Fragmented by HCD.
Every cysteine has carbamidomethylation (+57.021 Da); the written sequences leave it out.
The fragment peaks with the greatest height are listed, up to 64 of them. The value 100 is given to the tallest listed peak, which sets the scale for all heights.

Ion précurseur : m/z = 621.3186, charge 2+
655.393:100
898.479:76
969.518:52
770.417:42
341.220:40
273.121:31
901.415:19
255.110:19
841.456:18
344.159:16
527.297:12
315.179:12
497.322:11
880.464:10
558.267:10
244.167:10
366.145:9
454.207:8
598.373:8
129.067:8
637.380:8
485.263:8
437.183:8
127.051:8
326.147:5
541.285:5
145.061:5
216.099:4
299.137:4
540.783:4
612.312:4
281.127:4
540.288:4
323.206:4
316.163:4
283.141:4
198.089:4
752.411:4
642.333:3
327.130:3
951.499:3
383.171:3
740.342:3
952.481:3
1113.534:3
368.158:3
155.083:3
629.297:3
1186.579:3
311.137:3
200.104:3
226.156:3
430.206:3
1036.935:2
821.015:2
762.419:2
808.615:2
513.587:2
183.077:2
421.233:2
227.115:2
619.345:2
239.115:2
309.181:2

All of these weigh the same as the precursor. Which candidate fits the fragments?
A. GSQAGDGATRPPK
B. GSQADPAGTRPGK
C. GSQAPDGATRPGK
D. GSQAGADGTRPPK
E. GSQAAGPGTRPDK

D: GSQAGADGTRPPK.

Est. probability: 99%
Peak identities: 127.051 = b2-H2O, 129.067 = internal-AG, 145.061 = b2, 198.089 = internal-SQ-H2O, 200.104 = internal-QA, 216.099 = internal-SQ, 226.156 = y2-H2O, 244.167 = y2, 255.110 = b3-H2O, 273.121 = b3, 315.179 = internal-GTR, 316.163 = a4, 326.147 = b4-H2O, 327.130 = b4-NH3, 341.220 = y3, 344.159 = b4, 383.171 = b5-H2O, 421.233 = y8^2, 430.206 = internal-DGTR, 454.207 = b6-H2O, 485.263 = y10^2, 497.322 = y4, 540.288 = y11-H2O^2, 540.783 = y11-NH3^2, 541.285 = y11-NH3^2 13C, 598.373 = y5, 612.312 = parent-H2O^2, 637.380 = y6-H2O, 655.393 = y6, 752.411 = y7-H2O, 770.417 = y7, 841.456 = y8, 880.464 = y9-H2O, 898.479 = y9, 901.415 = b10, 951.499 = y10-H2O, 952.481 = y10-NH3, 969.518 = y10